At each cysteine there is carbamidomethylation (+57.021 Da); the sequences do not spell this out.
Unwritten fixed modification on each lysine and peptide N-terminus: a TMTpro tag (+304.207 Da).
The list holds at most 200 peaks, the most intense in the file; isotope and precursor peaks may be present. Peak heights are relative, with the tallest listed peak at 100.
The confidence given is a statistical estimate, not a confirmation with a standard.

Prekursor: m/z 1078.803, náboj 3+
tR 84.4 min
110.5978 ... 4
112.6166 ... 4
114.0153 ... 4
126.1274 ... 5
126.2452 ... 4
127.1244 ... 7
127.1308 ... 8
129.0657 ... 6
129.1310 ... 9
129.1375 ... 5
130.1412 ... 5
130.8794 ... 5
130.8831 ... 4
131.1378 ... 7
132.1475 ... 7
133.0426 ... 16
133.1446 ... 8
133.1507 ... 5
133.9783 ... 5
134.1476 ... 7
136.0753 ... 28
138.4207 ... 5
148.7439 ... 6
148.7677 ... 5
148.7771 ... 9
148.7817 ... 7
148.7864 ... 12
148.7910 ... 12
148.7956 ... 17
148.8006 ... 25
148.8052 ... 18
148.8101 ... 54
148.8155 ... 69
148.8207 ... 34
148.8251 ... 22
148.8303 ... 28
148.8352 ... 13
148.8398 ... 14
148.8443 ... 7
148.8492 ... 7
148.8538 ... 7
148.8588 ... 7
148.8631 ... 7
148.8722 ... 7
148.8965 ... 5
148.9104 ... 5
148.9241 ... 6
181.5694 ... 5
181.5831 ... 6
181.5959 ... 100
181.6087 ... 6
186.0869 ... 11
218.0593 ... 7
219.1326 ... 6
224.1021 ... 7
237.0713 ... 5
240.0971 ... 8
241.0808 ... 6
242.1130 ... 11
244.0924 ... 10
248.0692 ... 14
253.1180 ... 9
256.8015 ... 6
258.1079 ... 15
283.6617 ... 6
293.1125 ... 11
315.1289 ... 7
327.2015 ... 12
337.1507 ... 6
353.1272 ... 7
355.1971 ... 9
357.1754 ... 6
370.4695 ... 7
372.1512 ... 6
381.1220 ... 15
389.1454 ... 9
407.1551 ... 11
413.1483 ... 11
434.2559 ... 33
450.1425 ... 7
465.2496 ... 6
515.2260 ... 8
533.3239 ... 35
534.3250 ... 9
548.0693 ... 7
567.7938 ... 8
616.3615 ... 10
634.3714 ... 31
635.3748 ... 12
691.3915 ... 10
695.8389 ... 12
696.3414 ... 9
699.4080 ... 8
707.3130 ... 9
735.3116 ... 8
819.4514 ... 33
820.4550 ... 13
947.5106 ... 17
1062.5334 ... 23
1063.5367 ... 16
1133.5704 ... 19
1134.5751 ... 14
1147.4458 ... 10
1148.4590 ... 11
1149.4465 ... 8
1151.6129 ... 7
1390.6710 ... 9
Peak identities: 533.32 b2, 434.26 b1, 819.45 b5, 634.37 b3, 136.08 Imm-Y, 1062.53 b7, 1133.57 b8, 947.51 b6, 133.04 Imm-C(cam), 1063.54 b7+i, 381.12 int. CGY, 1134.58 b8+i, 820.46 b5+i, 635.37 b3+i, 413.15 y3, 1148.46 y10+i, 407.16 int. YEN, 242.11 int. PGS, 691.39 b4, 1147.45 y10, 616.36 b3-H2O, 129.13 reporter ion, 1390.67 b10, 534.33 b2+i, 253.12 y2, 389.15 int. YEN-H2O, 355.20 int. PGSL, 127.13 reporter ion, 515.23 int. PGSLC, 133.14 reporter ion, 134.15 reporter ion, 131.14 reporter ion, 132.15 reporter ion, 315.13 int. QDA, 127.12 reporter ion, 224.10 int. PGS-H2O, 372.15 int. QQD, 133.15 reporter ion, 126.13 reporter ion, 130.14 reporter ion, 129.14 reporter ion
Ranking: {"EVTGQQDAQEYENYQPGSLCGYCSF": "99%"}
Monoisotopic mass: 3233.3878 Da
Intensity explained: 40%
Bond coverage: 12 of 24
Protein: Histidine-rich calcium-binding protein (Hrc, Q9WVE4)
Location: 647-671
Taxon: Mus musculus
Measured neutral mass: 3233.387 Da
Termini: one end was not made by the enzyme

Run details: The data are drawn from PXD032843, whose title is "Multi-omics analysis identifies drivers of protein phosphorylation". The sample was taken from Mus musculus. The sample: strain: Collaborative Cross strains (mixed in multiplex); material: heart; treatment: fasted 6 hours; extract: Fe-NTA phosphopeptide enrichment; multiplexed samples: male and female mice of 58 Collaborative Cross strains plus pooled reference. The sample was digested using trypsin. The spectra were recorded with HCD fragmentation.